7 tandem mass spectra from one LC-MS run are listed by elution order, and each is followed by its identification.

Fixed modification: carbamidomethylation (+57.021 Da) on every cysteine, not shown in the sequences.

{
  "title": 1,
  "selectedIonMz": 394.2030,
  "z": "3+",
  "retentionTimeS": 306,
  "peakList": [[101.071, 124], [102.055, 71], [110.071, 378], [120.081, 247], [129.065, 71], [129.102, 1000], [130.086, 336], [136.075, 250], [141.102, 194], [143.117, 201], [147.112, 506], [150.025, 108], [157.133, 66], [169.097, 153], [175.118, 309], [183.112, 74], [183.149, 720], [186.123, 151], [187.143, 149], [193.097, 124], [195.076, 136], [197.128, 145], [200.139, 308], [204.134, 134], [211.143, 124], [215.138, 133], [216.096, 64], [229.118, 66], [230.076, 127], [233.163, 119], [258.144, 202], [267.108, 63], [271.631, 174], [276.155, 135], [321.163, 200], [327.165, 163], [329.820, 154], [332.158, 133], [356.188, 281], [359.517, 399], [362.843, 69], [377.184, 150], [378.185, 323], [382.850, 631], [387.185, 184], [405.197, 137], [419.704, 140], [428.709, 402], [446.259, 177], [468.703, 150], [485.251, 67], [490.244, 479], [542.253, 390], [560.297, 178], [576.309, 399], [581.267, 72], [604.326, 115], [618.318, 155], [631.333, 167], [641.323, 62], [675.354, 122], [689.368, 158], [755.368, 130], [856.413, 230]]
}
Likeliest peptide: NPITNVHEEK [0.99]
Calculated mass: 1179.5884 Da
Intensity explained: 40%
Annotation: 147.112 y1; 276.155 y2; 405.197 y3; 542.253 y4; 271.631 y4(2+); 641.323 y5; 321.163 y5(2+); 755.368 y6; 378.185 y6(2+); 856.413 y7; 428.709 y7(2+); 485.251 y8(2+); 356.188 y9(3+); 129.102 y1-H2O; 130.086 y1-NH3; 258.144 y2-H2O; 387.185 y3-H2O; 419.704 y7-H2O(2+); 195.076 b2-NH3; 102.055 immonium E; 110.071 immonium H

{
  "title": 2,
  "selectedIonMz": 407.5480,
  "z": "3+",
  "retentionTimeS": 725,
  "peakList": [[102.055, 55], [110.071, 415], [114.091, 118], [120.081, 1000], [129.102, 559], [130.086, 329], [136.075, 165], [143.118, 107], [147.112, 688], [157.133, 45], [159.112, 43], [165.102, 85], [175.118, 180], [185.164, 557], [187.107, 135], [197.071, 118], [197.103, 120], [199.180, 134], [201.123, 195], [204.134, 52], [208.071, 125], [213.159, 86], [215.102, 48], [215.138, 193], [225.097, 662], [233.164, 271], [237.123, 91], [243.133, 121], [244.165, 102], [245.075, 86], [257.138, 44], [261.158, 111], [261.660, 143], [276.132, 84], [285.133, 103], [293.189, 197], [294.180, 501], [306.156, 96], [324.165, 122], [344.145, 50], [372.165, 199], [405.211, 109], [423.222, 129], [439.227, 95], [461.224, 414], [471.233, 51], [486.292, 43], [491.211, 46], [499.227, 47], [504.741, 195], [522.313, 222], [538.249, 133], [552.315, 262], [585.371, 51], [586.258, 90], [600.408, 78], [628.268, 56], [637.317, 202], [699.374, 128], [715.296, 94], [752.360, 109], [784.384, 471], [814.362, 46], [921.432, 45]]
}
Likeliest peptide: LVSHFVDEFK [0.99]
Calculated mass: 1219.6237 Da
Intensity explained: 66%
Annotation: 147.112 y1; 294.180 y2; 423.222 y3; 538.249 y4; 637.317 y5; 784.384 y6; 461.224 y7(2+); 504.741 y8(2+); 213.159 b2; 129.102 y1-H2O; 130.086 y1-NH3; 405.211 y3-H2O; 185.164 a2; 159.112 int VS-CO; 187.107 int VS; 197.103 int SH-CO; 215.102 int VD; 225.097 int SH; 245.075 int DE; 257.138 int HF-CO; 285.133 int HF; 306.156 int VSH-H2O; 324.165 int VSH; 344.145 int VDE; 372.165 int SHF; 471.233 int VSHF; 491.211 int FVDE; 499.227 int HFVD; 102.055 immonium E; 110.071 immonium H; 120.081 immonium F

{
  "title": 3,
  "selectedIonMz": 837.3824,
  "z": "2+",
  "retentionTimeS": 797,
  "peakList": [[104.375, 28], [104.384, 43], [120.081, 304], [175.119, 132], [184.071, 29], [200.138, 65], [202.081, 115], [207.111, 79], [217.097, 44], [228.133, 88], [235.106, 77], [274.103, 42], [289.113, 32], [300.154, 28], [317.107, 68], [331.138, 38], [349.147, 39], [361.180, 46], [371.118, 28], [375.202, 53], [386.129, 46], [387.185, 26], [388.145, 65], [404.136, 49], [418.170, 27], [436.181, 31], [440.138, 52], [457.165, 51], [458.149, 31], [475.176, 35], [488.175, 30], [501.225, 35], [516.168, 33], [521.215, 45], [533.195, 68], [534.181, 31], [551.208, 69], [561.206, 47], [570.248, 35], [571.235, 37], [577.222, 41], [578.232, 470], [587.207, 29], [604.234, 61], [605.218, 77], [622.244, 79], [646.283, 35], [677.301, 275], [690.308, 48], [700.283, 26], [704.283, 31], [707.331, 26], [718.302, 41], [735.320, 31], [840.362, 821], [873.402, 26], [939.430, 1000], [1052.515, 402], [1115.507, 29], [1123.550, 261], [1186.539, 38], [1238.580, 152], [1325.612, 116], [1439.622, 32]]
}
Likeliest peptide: FSNSDAIVYVGCGER [0.99]
Calculated mass: 1672.7515 Da
Intensity explained: 83%
Annotation: 175.119 y1; 361.180 y3; 521.215 y4; 578.232 y5; 677.301 y6; 840.362 y7; 939.430 y8; 1052.515 y9; 1123.550 y10; 1238.580 y11; 1325.612 y12; 235.106 b2; 349.147 b3; 436.181 b4; 551.208 b5; 622.244 b6; 561.206 y5-NH3; 217.097 b2-H2O; 331.138 b3-H2O; 418.170 b4-H2O; 533.195 b5-H2O; 534.181 b5-NH3; 604.234 b6-H2O; 605.218 b6-NH3; 718.302 b7-NH3; 207.111 a2; 184.071 int SN-H2O; 202.081 int SN; 274.103 int SDA; 289.113 int SNS; 300.154 int DAI; 317.107 int NSD; 387.185 int SDAI; 388.145 int NSDA; 404.136 int SNSD; 120.081 immonium F

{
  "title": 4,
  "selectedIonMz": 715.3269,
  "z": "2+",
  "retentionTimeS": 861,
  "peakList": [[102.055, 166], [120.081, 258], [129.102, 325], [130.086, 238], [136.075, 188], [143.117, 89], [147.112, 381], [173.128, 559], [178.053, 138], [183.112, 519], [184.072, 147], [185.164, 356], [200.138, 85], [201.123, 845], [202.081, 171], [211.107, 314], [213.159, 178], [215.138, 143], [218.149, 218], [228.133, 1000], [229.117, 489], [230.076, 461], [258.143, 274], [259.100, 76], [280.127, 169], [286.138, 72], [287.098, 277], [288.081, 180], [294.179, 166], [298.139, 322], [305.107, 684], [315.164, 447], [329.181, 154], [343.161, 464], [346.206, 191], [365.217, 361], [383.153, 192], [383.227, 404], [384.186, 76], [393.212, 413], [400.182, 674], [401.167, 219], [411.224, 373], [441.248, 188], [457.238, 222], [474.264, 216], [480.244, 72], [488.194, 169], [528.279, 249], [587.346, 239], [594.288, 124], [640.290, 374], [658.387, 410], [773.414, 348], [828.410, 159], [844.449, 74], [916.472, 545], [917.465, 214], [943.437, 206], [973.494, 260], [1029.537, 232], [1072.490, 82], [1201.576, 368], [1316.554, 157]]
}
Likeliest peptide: LDEEDSNVSFFK [0.99]
Calculated mass: 1428.6409 Da
Intensity explained: 23%
Annotation: 147.112 y1; 294.179 y2; 441.248 y3; 528.279 y4; 828.410 y7; 943.437 y8; 1072.490 y9; 1316.554 y11; 229.117 b2; 129.102 y1-H2O; 130.086 y1-NH3; 211.107 b2-H2O; 201.123 a2; 102.055 immonium E; 120.081 immonium F

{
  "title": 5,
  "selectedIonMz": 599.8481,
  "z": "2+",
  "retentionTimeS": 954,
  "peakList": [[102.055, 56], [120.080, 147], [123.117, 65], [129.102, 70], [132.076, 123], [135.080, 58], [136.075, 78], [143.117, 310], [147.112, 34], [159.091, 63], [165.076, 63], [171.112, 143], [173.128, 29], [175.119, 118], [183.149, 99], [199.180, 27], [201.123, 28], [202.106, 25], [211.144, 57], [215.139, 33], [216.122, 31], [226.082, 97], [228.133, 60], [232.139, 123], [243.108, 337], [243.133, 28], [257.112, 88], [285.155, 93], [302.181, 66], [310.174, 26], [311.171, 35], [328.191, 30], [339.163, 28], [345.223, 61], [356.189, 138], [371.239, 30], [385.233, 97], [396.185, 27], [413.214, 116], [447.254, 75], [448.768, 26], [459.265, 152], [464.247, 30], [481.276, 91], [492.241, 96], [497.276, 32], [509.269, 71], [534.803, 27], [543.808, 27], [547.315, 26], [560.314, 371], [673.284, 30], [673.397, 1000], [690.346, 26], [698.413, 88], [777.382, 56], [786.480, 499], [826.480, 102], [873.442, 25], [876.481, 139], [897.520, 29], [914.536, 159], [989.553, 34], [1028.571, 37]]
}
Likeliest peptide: GLNQILTNIGR [0.99]
Calculated mass: 1197.6830 Da
Intensity explained: 63%
Annotation: 175.119 y1; 232.139 y2; 345.223 y3; 459.265 y4; 560.314 y5; 673.397 y6; 786.480 y7; 914.536 y8; 1028.571 y9; 171.112 b2; 285.155 b3; 413.214 b4; 385.233 y7-NH3(2+); 897.520 y8-NH3; 448.768 y8-H2O(2+); 396.185 b4-NH3; 509.269 b5-NH3; 143.117 a2; 215.139 int LT; 228.133 int LN; 243.108 int NQ; 356.189 int LNQ

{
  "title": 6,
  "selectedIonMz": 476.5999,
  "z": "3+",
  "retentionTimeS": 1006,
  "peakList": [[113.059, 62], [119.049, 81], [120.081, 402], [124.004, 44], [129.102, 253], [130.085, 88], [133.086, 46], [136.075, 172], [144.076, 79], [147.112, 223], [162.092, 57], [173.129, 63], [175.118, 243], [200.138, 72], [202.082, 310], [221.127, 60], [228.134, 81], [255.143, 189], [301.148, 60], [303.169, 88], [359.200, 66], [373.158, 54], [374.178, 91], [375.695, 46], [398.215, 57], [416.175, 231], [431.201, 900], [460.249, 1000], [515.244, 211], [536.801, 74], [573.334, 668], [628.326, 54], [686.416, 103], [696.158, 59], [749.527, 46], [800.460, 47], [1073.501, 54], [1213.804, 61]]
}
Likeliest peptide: SNVDVINIITSPR [0.99]
Calculated mass: 1426.7780 Da
Intensity explained: 51%
Annotation: 175.118 y1; 359.200 y3; 460.249 y4; 573.334 y5; 686.416 y6; 800.460 y7; 202.082 b2; 301.148 b3; 416.175 b4; 515.244 b5; 628.326 b6; 255.143 y2-NH3; 200.138 int IN-CO; 228.134 int IN

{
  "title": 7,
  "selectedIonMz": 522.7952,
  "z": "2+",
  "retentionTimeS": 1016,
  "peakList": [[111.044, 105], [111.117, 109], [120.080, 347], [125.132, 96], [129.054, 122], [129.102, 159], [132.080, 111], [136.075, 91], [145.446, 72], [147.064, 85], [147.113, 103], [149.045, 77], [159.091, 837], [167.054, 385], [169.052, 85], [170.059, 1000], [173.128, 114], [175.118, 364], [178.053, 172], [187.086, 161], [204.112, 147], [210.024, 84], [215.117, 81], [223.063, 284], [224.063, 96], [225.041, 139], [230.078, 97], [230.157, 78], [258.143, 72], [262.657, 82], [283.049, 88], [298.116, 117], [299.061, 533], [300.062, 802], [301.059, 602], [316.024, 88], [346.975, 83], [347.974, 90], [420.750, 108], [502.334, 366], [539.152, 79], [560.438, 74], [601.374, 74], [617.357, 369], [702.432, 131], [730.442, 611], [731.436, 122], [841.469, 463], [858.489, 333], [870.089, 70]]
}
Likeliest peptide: WQIDTILR [0.99]
Calculated mass: 1043.5764 Da
Intensity explained: 33%
Annotation: 175.118 y1; 502.334 y4; 617.357 y5; 730.442 y6; 858.489 y7; 841.469 y7-NH3; 420.750 y7-H2O(2+); 298.116 b2-NH3; 159.091 immonium W

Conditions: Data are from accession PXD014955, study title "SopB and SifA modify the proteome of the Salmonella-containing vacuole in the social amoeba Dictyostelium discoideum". The study's record names Dictyostelium discoideum and Salmonella enterica subsp. enterica serovar Typhimurium str. 14028S. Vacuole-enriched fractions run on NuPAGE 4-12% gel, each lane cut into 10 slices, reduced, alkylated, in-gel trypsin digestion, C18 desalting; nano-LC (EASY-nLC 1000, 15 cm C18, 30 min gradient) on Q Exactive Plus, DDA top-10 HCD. Sample conditions: fraction: gel slice 4. Digestion of the proteins employed trypsin. The fragmentation method was HCD.